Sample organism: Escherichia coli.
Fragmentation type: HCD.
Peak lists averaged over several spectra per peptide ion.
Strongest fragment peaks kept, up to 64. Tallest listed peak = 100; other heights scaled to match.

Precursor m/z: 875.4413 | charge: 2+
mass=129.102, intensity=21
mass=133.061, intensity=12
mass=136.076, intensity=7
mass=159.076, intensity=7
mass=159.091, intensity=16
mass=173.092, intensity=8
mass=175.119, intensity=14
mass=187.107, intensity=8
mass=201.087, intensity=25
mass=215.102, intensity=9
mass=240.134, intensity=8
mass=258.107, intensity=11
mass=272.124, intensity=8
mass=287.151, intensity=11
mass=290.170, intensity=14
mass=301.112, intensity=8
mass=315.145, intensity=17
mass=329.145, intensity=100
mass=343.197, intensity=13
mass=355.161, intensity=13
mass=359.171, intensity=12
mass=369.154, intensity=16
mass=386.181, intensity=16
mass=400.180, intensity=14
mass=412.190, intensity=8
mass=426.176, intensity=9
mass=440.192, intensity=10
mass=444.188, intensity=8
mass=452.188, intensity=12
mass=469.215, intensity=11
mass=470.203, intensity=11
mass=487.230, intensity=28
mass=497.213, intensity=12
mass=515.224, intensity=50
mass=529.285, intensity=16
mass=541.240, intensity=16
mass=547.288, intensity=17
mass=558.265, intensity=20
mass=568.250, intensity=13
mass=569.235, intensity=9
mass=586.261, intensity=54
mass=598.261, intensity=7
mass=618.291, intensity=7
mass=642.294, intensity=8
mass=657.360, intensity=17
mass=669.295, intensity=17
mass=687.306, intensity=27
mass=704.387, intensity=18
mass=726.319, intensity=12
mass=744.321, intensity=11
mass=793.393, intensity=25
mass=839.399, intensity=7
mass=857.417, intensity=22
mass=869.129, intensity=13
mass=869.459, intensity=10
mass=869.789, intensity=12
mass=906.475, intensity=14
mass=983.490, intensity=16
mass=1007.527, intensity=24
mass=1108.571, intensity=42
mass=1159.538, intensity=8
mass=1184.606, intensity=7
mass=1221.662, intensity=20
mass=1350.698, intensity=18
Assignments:
y(1)-H2O	129.102
a(2)	187.107
b(2)	215.102
b(3)	272.124
b(4)	400.180
y(7)	793.393
y(8)	906.475
y(9)	1007.527
y(10)	1108.571
y(11)	1221.662
y(12)	1350.698
Candidate: VDGQELTTLSESELTK [near certain]
Monoisotopic mass: 1748.8680 Da | Explained intensity: 19% | Bond coverage: 8 of 15 | Protein match: Methionine import ATP-binding protein MetN (metN, P30750) | Taxon: Escherichia coli | Residues the ladder does not order: V1-D2, S10-K16